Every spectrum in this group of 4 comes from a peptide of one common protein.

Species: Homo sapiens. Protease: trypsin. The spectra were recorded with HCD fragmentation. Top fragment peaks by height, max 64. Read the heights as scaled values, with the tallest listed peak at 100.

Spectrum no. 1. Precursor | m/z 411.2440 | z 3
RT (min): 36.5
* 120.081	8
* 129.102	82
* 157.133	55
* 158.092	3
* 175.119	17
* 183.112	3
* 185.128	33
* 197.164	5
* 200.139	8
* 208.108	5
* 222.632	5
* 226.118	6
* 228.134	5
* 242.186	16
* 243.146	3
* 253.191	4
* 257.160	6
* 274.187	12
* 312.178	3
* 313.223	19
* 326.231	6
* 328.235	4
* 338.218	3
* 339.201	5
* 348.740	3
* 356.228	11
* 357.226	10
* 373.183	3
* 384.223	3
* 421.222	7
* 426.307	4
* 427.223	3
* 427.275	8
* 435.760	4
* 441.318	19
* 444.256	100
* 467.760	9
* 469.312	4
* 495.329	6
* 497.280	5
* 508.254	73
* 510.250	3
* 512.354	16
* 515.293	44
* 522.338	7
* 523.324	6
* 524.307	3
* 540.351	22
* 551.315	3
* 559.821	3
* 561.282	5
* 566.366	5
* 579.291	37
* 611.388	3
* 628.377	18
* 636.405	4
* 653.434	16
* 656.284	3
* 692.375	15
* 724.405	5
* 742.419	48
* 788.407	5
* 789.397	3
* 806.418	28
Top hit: LALKNIASM[Oxidation]VR
Reliability: firm
Interpreted peaks: {"y1": 175.119, "y2": 274.187, "y3": 421.222, "y4": 508.254, "y5": 579.291, "y6": 692.375, "y7": 806.418, "y8^2+": 467.760, "y8^3+": 312.178, "y9^2+": 524.307, "y10^2+": 559.821, "b2": 185.128, "b4": 426.307, "b5": 540.351, "b6": 653.434, "y1-NH3": 158.092, "y2-NH3": 257.160, "y3-CH4SO": 357.226, "y4-CH4SO": 444.256, "y5-H2O": 561.282, "y6-CH4SO": 628.377, "y7-CH4SO": 742.419, "y7-H2O": 788.407, "y7-NH3": 789.397, "y8-CH4SO^2+": 435.760, "y9-H2O^2+": 515.293, "b5-H2O": 522.338, "b5-NH3": 523.324, "b6-NH3": 636.405, "a2": 157.133, "a5": 512.354, "internal NI-CO": 200.139, "internal NI": 228.134, "internal LK": 242.186, "internal KN": 243.146, "internal ALK": 313.223, "internal LKN": 356.228, "internal LKNI": 469.312}

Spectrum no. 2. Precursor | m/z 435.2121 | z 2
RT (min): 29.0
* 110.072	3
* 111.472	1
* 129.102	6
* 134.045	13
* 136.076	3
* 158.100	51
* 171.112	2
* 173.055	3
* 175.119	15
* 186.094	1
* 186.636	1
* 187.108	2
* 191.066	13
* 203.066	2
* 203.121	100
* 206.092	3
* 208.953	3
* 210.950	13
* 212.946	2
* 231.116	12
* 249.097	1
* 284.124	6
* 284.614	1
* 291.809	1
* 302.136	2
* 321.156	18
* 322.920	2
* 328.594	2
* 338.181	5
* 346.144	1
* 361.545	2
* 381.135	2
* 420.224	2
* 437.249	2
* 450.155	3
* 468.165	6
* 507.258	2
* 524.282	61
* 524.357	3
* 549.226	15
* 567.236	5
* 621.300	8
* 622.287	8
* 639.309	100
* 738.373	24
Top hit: MVDSVYR
Reliability: firm
Interpreted peaks: {"y1": 175.119, "y2": 338.181, "y3": 437.249, "y4": 524.282, "y5": 639.309, "y6": 738.373, "b2": 231.116, "b3": 346.144, "y2-NH3": 321.156, "y3-NH3": 420.224, "y4-NH3": 507.258, "y5-H2O": 621.300, "y5-NH3": 622.287, "a2": 203.121, "internal SV": 187.108, "internal DS": 203.066, "internal VDS-H2O": 284.124, "internal VDS": 302.136, "imm Y": 136.076}

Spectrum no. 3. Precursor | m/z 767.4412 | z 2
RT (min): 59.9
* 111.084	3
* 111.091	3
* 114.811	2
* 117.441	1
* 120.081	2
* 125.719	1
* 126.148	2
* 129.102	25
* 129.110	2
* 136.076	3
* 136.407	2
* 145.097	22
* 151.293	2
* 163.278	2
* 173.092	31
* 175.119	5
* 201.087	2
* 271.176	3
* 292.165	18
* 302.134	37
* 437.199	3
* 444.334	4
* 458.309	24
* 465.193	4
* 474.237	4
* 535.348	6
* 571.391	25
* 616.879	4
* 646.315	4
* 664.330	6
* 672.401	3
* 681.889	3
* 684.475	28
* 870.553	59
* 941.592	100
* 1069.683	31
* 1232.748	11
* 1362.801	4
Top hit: TAEYKAWLLGLLR
Reliability: firm
Interpreted peaks: {"y1": 175.119, "y4": 458.309, "y5": 571.391, "y6": 684.475, "y7": 870.553, "y8": 941.592, "y9": 1069.683, "y9^2+": 535.348, "y10": 1232.748, "y10^2+": 616.879, "b2": 173.092, "b3": 302.134, "b4": 465.193, "b6": 664.330, "y2-NH3": 271.176, "y11-H2O^2+": 672.401, "b6-H2O": 646.315, "a2": 145.097, "a4": 437.199, "internal AE": 201.087, "internal YK": 292.165, "imm Y": 136.076}

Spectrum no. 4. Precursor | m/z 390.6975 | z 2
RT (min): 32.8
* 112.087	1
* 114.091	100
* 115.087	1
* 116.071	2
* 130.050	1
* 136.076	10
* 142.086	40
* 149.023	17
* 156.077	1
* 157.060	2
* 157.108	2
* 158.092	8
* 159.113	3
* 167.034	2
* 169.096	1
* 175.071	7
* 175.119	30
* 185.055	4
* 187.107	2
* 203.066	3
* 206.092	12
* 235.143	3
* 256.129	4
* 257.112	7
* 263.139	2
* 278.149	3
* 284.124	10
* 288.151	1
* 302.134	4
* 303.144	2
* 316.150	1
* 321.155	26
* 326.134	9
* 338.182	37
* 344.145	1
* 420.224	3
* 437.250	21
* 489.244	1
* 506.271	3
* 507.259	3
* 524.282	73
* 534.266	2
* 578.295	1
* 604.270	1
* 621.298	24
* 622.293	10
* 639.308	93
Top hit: [Acetyl]-VDSVYR
Reliability: firm
Interpreted peaks: {"y1": 175.119, "y2": 338.182, "y3": 437.250, "y4": 524.282, "y5": 639.308, "b1": 142.086, "b2": 257.112, "b3": 344.145, "y1-H2O": 157.108, "y1-NH3": 158.092, "y2-NH3": 321.155, "y3-NH3": 420.224, "y4-H2O": 506.271, "y4-NH3": 507.259, "y5-H2O": 621.298, "b3-H2O": 326.134, "a1": 114.091, "a3": 316.150, "internal SV-CO": 159.113, "internal SV-H2O": 169.096, "internal DS-CO": 175.071, "internal DS-H2O": 185.055, "internal SV": 187.107, "internal DS": 203.066, "internal VY-CO": 235.143, "internal VY": 263.139, "internal DSV-H2O": 284.124, "internal DSV": 302.134, "imm R-NH3": 112.087, "imm Y": 136.076}

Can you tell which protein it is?
Glycine N-methyltransferase (GNMT, Q14749).

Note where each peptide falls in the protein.
MVDSVYR (1-7), VDSVYR (2-7), TAEYKAWLLGLLR (42-54), LALKNIASMVR (158-168).

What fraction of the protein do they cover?
31 of 295 residues, which is 11%.